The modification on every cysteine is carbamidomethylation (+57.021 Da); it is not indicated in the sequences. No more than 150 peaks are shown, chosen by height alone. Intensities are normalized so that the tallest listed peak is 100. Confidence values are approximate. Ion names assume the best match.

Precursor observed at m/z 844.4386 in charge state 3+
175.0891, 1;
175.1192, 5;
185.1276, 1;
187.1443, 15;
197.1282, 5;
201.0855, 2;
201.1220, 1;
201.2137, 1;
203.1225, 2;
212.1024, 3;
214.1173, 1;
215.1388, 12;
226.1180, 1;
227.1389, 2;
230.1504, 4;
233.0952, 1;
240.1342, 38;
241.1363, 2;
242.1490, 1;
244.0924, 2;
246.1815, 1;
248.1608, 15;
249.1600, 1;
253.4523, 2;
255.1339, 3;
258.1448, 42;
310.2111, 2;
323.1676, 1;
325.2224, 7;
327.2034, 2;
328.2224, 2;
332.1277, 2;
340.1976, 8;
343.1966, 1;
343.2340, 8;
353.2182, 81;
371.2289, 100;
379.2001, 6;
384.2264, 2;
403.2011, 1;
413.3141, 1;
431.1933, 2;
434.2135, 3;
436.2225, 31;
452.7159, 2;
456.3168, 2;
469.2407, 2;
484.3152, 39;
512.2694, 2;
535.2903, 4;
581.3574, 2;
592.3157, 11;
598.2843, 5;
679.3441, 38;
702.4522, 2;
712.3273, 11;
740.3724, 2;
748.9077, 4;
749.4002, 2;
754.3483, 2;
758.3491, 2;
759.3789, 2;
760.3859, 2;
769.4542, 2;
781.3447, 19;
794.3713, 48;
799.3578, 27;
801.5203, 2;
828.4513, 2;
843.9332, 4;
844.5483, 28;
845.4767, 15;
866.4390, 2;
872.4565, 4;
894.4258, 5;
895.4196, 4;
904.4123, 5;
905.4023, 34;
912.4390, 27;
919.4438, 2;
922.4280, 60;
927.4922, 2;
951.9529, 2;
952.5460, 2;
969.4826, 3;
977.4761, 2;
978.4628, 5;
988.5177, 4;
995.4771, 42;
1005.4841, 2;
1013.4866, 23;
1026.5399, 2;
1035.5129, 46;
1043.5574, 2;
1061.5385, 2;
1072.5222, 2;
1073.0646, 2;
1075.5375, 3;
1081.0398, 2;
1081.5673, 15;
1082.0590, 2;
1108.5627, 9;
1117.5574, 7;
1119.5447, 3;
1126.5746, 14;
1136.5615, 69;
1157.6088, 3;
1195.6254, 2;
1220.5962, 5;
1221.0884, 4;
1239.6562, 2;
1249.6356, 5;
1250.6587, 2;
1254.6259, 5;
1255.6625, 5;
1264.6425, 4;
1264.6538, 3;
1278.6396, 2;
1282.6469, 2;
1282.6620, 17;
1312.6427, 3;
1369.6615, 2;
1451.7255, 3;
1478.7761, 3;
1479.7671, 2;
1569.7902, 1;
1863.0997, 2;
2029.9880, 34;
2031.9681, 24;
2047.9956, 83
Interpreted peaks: int. TL-CO = 187.14 | int. TL-H2O = 197.13 | int. SL = 201.12 | int. PN = 212.10 | int. GVG = 214.12 | int. TL = 215.14 | a2+ = 230.15 | int. MT = 233.10 | b2-H2O+ = 240.13 | b2-H2O+ isotope = 241.14 | int. IQ = 242.15 | int. EN = 244.09 | y2+ = 248.16 | b2+ = 258.14 | int. TLI-H2O = 310.21 | int. TLI = 328.22 | int. PNK = 340.20 | int. TIQ = 343.20 | a3+ = 343.23 | b3-H2O+ = 353.22 | b3+ = 371.23 | y3+ = 379.20 | y4+ = 436.22 | y9-H2O++ = 452.72 | a4+ = 456.32 | int. PNKE = 469.24 | b4+ = 484.32 | y5+ = 535.29 | y6+ = 592.32 | int. PNKEE = 598.28 | y7+ = 679.34 | int. PNKEEN = 712.33 | b13++ = 748.91 | y8+ = 794.37 | y9-H2O+ = 904.41 | y9-NH3+ = 905.40 | y9+ = 922.43 | b8+ = 952.55 | y10+ = 1035.51 | y20-NH3++ = 1072.52 | y20++ = 1081.04 | y11-NH3+ = 1119.54 | y11+ = 1136.56 | b10+ = 1195.63 | y12+ = 1249.64 | b11-H2O+ = 1264.65 | b11+ = 1282.66 | b13-H2O+ = 1478.78 | b13-H2O+ isotope = 1479.77 | y19-H2O+ = 2029.99 | y19+ = 2048.00
Peptide call: [+43.0058]-ITLIPNKEENSLTIQDSGVGMTK (high, 90%)
PTMs: carbamylation on the N-terminus
Calculated mass: 2530.2949 Da
Mass error: -0.4 ppm
Matched intensity: 69%
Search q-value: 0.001
Observed mass: 2530.294 Da

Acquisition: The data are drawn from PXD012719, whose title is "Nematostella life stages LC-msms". The sample analysed here came from Nematostella vectensis. Peptides were produced with trypsin as the protease. Analysis was carried out on Q Exactive. The peak lists were processed by MaxQuant, which moves fragments of known charge to their 1+ m/z.